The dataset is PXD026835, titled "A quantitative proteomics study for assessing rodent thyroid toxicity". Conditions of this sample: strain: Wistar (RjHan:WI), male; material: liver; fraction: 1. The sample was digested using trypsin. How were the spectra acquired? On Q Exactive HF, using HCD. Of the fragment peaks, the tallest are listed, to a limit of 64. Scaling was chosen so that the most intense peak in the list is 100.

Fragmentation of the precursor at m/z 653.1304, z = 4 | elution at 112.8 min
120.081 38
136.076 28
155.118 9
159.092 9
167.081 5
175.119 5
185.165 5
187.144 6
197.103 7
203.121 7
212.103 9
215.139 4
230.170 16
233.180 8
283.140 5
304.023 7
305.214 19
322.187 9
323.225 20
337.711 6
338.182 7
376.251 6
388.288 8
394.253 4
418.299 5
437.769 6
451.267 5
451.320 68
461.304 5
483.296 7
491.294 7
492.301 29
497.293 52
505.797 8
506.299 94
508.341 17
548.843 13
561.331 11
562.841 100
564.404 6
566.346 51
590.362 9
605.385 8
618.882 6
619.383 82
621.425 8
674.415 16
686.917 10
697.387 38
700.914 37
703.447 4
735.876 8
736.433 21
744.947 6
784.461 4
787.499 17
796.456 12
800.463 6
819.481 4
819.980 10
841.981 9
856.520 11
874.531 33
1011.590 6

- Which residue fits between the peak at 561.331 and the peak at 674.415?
  The gap comes to 113.084. The residue that fits is leucine or isoleucine (L/I), residue mass 113.084.

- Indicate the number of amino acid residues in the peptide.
  18 residues.

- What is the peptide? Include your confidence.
  1. [TMTpro]-AQGLISHIIYAQTLVMDK[TMTpro] (99%)

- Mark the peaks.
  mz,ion
136.076,immonium Y
187.144,int TL-CO
215.139,int TL
305.214,cleaved tag
338.182,int ISH
376.251,b1
451.267,int LISH
451.320,y1
497.293,b7-H2O++
505.797,y6++
506.299,b7++
561.331,b3
562.841,b8++
566.346,y2
619.383,b9++
674.415,b4
697.387,y3
700.914,b10++
736.433,b11++
787.499,b5
796.456,y4
800.463,b12++
841.981,b13-H2O++
856.520,b6-H2O
874.531,b6
1011.590,b7

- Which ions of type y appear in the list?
  y1, y2, y3, y4 and y6.

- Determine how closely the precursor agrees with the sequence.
  +0.7 ppm, based on a calculated m/z of 653.1300.

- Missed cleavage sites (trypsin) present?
  There are none.

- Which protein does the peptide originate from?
  Glycine N-acyltransferase-like protein (Glyatl1, B1H250), residues 239 to 256.